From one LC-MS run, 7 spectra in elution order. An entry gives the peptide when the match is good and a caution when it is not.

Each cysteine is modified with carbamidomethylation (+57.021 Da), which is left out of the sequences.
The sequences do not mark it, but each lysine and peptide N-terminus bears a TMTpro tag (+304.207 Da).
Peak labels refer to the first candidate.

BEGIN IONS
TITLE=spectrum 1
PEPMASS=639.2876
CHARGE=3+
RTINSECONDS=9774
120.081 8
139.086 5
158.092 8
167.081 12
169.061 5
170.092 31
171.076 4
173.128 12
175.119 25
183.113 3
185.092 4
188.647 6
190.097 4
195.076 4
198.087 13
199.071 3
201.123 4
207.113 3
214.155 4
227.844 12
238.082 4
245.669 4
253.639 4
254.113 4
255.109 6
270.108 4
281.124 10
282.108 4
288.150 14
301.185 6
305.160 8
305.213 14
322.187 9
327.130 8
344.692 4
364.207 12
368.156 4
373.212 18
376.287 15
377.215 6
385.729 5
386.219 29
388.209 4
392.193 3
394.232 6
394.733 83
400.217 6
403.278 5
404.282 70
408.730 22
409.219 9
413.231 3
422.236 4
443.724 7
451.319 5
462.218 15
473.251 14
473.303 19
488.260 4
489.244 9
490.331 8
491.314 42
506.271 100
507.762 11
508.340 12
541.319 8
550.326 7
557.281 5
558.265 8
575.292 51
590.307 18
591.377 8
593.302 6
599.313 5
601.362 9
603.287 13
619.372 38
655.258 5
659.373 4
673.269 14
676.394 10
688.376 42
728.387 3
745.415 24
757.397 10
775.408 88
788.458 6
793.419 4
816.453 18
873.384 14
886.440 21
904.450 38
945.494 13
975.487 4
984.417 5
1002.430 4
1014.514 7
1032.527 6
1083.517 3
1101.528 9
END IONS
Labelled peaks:
- immonium F, 120.081
- y1-17, 158.092
- internal PS-18, 167.081
- internal SL-28, 173.128
- y1, 175.119
- internal SL-18, 183.113
- internal PS, 185.092
- internal SL, 201.123
- y4^2, 253.639
- y5-98^2, 288.150
- y2-17, 305.160
- cleaved tag, 305.213
- y2, 322.187
- y6-98^2, 344.692
- a1, 376.287
- y7-98^2, 388.209
- y3-17, 392.193
- b1, 404.282
- y3, 409.219
- b2-18, 473.303
- y4-18, 488.260
- y4-17, 489.244
- b2, 491.314
- y4, 506.271
- y5-98, 575.292
- a3, 591.377
- b3-18, 601.362
- b3, 619.372
- y5-18, 655.258
- b4-17, 659.373
- y5, 673.269
- b4, 676.394
- y6-98, 688.376
- b5-98, 745.415
- y7-98, 775.408
- b6-98, 816.453
- y7, 873.384
- y8-98, 904.450
- b7-98, 945.494
- y9-98, 975.487
- y8-18, 984.417
- y8, 1002.430
- b8-98, 1032.527
Match: VSQGS(ph)AESLS(ph)PSFR
Estimated confidence: almost certain, 99%
Other candidates: none
Mass error: -2.1 ppm
Matched intensity: 59%
Protein's organism: Homo sapiens

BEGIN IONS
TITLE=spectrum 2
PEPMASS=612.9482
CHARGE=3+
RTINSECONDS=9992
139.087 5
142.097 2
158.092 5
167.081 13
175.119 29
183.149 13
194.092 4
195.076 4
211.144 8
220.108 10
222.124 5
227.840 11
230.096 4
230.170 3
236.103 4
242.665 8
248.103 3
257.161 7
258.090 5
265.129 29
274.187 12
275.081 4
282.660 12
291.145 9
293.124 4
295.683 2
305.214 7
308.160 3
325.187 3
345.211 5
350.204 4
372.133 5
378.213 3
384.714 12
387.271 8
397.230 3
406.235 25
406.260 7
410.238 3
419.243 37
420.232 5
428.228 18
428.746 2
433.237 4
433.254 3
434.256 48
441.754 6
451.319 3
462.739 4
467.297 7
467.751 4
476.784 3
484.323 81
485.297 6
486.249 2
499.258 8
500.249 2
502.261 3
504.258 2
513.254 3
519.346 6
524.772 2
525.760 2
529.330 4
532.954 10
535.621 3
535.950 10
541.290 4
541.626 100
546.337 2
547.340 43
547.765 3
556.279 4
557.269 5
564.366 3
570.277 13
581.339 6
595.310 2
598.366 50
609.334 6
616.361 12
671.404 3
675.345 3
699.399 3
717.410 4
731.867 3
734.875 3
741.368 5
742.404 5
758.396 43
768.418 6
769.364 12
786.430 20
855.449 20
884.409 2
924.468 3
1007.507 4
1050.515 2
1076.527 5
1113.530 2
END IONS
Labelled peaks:
- y1-17, 158.092
- y1, 175.119
- internal PI-28, 183.149
- internal PI, 211.144
- internal PC-28, 230.096
- y4^2, 242.665
- y2-17, 257.161
- internal PC, 258.090
- y2, 274.187
- internal CN, 275.081
- cleaved tag, 305.214
- internal NPI, 325.187
- internal PCN, 372.133
- y3, 387.271
- a1, 406.260
- y7^2, 428.228
- b1, 434.256
- y8-98^2, 462.739
- y4-17, 467.297
- y4, 484.323
- a2, 519.346
- b2-18, 529.330
- b2, 547.340
- y5-17, 581.339
- y5, 598.366
- b3-98, 616.361
- b4-98, 717.410
- y6-17, 741.368
- y6, 758.396
- y7, 855.449
- b5-98, 884.409
- y8-98, 924.468
Match: ELS(ph)TS(ph)PCNPIVR
Estimated confidence: more likely than not, 75%
Other candidates: ELST(ph)S(ph)PCNPIVR [less likely, 20%]
The site of the modification is ambiguous.
Protein's organism: Homo sapiens

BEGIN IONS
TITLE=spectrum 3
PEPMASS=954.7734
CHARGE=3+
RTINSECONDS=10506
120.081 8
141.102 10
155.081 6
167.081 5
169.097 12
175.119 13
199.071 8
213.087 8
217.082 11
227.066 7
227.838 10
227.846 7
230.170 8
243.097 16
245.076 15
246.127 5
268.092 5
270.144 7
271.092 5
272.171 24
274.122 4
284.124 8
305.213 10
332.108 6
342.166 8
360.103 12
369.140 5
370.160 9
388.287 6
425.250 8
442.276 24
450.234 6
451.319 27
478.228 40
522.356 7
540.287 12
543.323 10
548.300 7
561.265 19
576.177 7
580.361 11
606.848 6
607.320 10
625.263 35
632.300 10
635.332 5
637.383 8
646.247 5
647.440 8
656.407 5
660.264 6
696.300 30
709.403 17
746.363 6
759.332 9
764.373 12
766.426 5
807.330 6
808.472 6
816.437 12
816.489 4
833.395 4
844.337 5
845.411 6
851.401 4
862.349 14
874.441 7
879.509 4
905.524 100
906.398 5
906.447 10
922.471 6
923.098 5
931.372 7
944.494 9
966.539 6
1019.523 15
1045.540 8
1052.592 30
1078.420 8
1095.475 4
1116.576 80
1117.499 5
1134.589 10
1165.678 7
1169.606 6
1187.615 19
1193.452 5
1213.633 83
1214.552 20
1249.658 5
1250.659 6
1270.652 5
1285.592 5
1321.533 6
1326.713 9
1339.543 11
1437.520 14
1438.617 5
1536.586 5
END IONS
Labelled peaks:
- y1, 175.119
- internal PAT, 270.144
- cleaved tag, 305.213
- internal SED, 332.108
- internal DED, 360.103
- y4-17, 425.250
- y4, 442.276
- y5, 543.323
- b3-98, 548.300
- y11^2, 607.320
- b4-98, 635.332
- y6, 656.407
- b5-98, 764.373
- y7, 816.437
- b5-18, 844.337
- b6-98, 851.401
- b5, 862.349
- b6-18, 931.372
- y8, 944.494
- y9, 1045.540
- b7, 1078.420
- b8-98, 1095.475
- y10, 1116.576
- b8, 1193.452
- y11, 1213.633
- y12, 1326.713
- b10-98, 1339.543
- b10, 1437.520
- b11-98, 1438.617
- b11, 1536.586
Match: SS(ph)SSESEDEDVIPATQCLTPGIR
Estimated confidence: about even, 40%
Other candidates: SSS(ph)SESEDEDVIPATQCLTPGIR [about even, 40%]; S(ph)SSSESEDEDVIPATQCLTPGIR [less likely, 15%]; SSSS(ph)ESEDEDVIPATQCLTPGIR [less likely, 5%]
The site of the modification is ambiguous.
Protein's organism: Homo sapiens

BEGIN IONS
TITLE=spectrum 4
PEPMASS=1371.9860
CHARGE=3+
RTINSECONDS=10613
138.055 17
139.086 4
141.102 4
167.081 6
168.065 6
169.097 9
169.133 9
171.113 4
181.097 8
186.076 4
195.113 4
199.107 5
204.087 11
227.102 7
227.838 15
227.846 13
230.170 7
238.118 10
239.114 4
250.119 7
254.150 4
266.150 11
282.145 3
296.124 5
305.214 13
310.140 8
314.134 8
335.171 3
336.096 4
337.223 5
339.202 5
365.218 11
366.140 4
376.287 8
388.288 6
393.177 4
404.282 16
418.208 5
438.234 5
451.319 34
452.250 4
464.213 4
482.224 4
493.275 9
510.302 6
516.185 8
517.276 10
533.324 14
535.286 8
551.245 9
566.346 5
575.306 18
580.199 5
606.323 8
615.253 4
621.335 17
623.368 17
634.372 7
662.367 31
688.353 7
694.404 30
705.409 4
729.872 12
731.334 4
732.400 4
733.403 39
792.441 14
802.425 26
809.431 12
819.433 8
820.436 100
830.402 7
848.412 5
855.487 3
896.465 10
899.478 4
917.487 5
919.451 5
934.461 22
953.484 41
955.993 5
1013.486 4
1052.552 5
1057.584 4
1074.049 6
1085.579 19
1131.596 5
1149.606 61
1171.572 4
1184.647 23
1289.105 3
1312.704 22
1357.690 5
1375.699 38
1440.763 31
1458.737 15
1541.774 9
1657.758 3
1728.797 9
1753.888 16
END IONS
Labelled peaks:
- internal PA-28, 141.102
- internal PA, 169.097
- internal AV, 171.113
- internal PT-18, 181.097
- internal PP, 195.113
- internal PT, 199.107
- internal PE, 227.102
- internal PVG, 254.150
- internal PPA, 266.150
- internal SPP, 282.145
- internal PTD-18, 296.124
- cleaved tag, 305.214
- internal PTD, 314.134
- internal PAS(ph), 336.096
- internal PPAV, 365.218
- a1, 376.287
- b1, 404.282
- y1, 451.319
- internal PTDPA, 482.224
- internal PPAVQ, 493.275
- b2, 533.324
- y2, 566.346
- y9^2, 575.306
- internal PPAVQQ, 621.335
- y3, 623.368
- a3, 634.372
- b3, 662.367
- y11^2, 688.353
- y4, 694.404
- a4, 705.409
- y12-98^2, 729.872
- b4, 733.403
- a5, 792.441
- b5-18, 802.425
- y5, 809.431
- b5, 820.436
- y6, 896.465
- b6-18, 899.478
- b6, 917.487
- y7, 953.484
- y17^2, 1013.486
- y8, 1052.552
- a8, 1057.584
- b8, 1085.579
- y9-18, 1131.596
- y9, 1149.606
- b9, 1184.647
- b10, 1312.704
- y11-18, 1357.690
- y11, 1375.699
- b11, 1440.763
- y12-98, 1458.737
- y13, 1657.758
- y14, 1728.797
- b14, 1753.888
Match: VEEASPPAVQQPTDPAS(ph)PTVATT(ph)PEPVGSDAGDK
Estimated confidence: highly likely, 95%
Other candidates: none
Mass error: -0.1 ppm
Matched intensity: 73%
Protein's organism: Homo sapiens

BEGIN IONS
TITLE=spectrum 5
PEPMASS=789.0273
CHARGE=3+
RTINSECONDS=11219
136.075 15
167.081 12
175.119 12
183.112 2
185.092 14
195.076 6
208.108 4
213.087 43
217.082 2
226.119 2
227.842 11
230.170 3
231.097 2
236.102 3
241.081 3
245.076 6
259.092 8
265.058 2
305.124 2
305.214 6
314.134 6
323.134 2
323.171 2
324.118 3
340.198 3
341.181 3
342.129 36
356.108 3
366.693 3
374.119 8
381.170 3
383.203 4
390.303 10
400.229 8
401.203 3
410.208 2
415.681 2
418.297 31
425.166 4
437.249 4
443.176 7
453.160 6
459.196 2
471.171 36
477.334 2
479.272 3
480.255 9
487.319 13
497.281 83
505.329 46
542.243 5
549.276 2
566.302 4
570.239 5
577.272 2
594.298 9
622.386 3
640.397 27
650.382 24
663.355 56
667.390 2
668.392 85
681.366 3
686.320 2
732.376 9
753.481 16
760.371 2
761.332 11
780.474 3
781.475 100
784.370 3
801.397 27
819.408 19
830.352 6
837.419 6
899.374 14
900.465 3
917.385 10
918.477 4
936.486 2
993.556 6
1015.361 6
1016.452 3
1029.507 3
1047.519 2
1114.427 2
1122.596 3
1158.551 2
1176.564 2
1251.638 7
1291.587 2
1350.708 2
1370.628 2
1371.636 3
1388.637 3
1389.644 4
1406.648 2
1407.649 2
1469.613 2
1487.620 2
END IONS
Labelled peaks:
- immonium Y, 136.075
- y1, 175.119
- internal PD-28, 185.092
- internal PD, 213.087
- internal DE-28, 217.082
- internal PQ, 226.119
- internal EE-28, 231.097
- internal EE-18, 241.081
- internal DE, 245.076
- internal EE, 259.092
- internal S(ph)P, 265.058
- cleaved tag, 305.214
- internal PPQ, 323.171
- internal PDE-18, 324.118
- internal PDE, 342.129
- internal DEE-18, 356.108
- internal DEE, 374.119
- y6^2, 381.170
- y3-17, 383.203
- a1, 390.303
- y3, 400.229
- y7-98^2, 415.681
- b1, 418.297
- y8-98^2, 459.196
- internal PDEE, 471.171
- a2, 477.334
- y4-18, 479.272
- y4-17, 480.255
- b2-18, 487.319
- y4, 497.281
- b2, 505.329
- y5-98, 566.302
- internal PDEEV, 570.239
- a3, 640.397
- b3-18, 650.382
- y6-98, 663.355
- b3, 668.392
- a4, 753.481
- y6, 761.332
- b4, 781.475
- y7-98, 830.352
- y8-98, 917.385
- b6, 993.556
- y8, 1015.361
- y9-98, 1016.452
- y9, 1114.427
- b7, 1122.596
- b8, 1251.638
- b9, 1350.708
Match: ISYIPDEEVSS(ph)PS(ph)PPQR
Estimated confidence: almost certain, 99%
Other candidates: none
Mass error: -0.5 ppm
Matched intensity: 77%
Protein's organism: Homo sapiens

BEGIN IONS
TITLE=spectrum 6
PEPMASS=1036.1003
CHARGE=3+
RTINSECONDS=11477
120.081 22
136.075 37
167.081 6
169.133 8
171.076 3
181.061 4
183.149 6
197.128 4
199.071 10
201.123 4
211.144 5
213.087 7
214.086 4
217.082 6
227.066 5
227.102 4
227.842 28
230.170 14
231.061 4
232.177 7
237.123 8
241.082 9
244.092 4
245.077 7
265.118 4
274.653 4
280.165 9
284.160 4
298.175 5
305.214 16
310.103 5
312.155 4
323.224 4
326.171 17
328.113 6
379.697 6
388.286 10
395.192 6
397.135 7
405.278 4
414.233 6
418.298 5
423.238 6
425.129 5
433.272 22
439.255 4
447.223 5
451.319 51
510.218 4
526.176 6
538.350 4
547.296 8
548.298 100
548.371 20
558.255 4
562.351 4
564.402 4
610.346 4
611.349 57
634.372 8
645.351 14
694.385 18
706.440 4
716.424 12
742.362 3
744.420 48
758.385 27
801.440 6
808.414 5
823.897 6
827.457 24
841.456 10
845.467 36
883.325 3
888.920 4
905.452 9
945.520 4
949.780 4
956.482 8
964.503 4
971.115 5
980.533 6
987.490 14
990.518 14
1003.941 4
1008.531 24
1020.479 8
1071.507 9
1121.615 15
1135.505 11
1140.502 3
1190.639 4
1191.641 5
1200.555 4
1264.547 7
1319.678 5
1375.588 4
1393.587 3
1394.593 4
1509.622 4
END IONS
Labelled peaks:
- immonium F, 120.081
- immonium Y, 136.075
- internal PV-28, 169.133
- internal PV, 197.128
- internal VT, 201.123
- internal DP, 213.087
- internal DE-28, 217.082
- internal DE-18, 227.066
- internal DD, 231.061
- internal TY-28, 237.123
- internal DE, 245.077
- internal TY, 265.118
- internal PVT-18, 280.165
- internal PVT, 298.175
- cleaved tag, 305.214
- internal DPV, 312.155
- y3^2, 379.697
- a1, 405.278
- b1, 433.272
- y1, 451.319
- b2, 548.298
- y2, 611.349
- b3, 645.351
- y3-64, 694.385
- a4, 716.424
- b4, 744.420
- y3, 758.385
- b5-18, 827.457
- y4-64, 841.456
- b5, 845.467
- y4, 905.452
- y5-64, 956.482
- a6, 980.533
- b6-18, 990.518
- b6, 1008.531
- y5, 1020.479
- y6-64, 1071.507
- b7, 1121.615
- y6, 1135.505
- b8-98, 1190.639
- b8-98 M+1, 1191.641
- y7-64, 1200.555
- y7, 1264.547
- b9-98, 1319.678
- y8-18, 1375.588
- y8, 1393.587
- y8 M+1, 1394.593
Match: QDPVTYIS(ph)ET(ph)DEEDDFM(ox)CK
Estimated confidence: almost certain, 99%
Other candidates: none
Mass error: +0.7 ppm
Matched intensity: 68%
Protein's organism: Homo sapiens

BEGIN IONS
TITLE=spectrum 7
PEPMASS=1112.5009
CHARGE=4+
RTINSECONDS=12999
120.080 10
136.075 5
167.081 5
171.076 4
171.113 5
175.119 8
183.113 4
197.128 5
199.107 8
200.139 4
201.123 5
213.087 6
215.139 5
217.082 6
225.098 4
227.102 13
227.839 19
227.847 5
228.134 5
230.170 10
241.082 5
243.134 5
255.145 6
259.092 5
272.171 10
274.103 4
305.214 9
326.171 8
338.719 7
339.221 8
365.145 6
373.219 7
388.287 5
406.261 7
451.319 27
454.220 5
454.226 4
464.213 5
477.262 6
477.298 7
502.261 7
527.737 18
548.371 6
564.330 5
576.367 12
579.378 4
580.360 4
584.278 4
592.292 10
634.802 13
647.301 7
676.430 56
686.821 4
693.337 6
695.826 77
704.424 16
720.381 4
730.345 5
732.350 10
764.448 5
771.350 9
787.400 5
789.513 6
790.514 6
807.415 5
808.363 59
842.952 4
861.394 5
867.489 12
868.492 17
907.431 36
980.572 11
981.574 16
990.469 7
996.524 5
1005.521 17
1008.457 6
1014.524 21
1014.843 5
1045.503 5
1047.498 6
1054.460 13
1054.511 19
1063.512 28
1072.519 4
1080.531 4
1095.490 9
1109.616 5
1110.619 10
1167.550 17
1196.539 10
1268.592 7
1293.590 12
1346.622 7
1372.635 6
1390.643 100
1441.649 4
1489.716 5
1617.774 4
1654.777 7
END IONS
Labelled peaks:
- immonium F, 120.080
- internal PT-28, 171.113
- y1, 175.119
- internal LS-18, 183.113
- internal VP, 197.128
- internal PT, 199.107
- internal VQ-28, 200.139
- internal LS, 201.123
- internal LT, 215.139
- internal DT, 217.082
- internal PE, 227.102
- internal VQ, 228.134
- internal EE-18, 241.082
- y2-17, 255.145
- internal EE, 259.092
- y2, 272.171
- internal TGD, 274.103
- cleaved tag, 305.214
- internal PEV, 326.171
- y3, 373.219
- internal PEVQ, 454.226
- b2, 477.262
- y4, 502.261
- b3, 592.292
- y11^2, 647.301
- y12-18^2, 686.821
- b4, 693.337
- y12^2, 695.826
- y6, 732.350
- b5, 808.363
- y7, 861.394
- b6, 907.431
- b7-64, 990.469
- y8, 1008.457
- b7, 1054.460
- y9, 1095.490
- b8, 1167.550
- y10, 1196.539
- b9, 1268.592
- y11, 1293.590
- y12-18, 1372.635
- y12, 1390.643
- y13, 1489.716
- y14, 1617.774
- b13, 1654.777
Match: GDDTDVM(ox)LTGDTLSTSLQS(ph)S(ph)PEVQVPPTSFETEETPR
Estimated confidence: less likely, 25%
Other candidates: GDDTDVM(ox)LTGDTLSTS(ph)LQSS(ph)PEVQVPPTSFETEETPR [less likely, 25%]; GDDTDVM(ox)LTGDTLS(ph)TSLQSS(ph)PEVQVPPTSFETEETPR [less likely, 15%]; GDDTDVM(ox)LTGDTLST(ph)SLQSS(ph)PEVQVPPTSFETEETPR [less likely, 10%]
The site of the modification is ambiguous.

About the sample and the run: Organism(s): Homo sapiens. Cell pellets lysed in guanidine HCl, reduced, alkylated, LysC/trypsin digested, TMTpro 18-plex labelled and pooled; TiO2 phosphopeptide enrichment with flow-through kept; high-pH reversed-phase fractionation; Orbitrap LC-MS/MS with HCD MS2. Sample conditions: method: TMTpro 18-plex, Orbitrap HCD MS2. The sample was digested using trypsin. How were the ions fragmented? By HCD.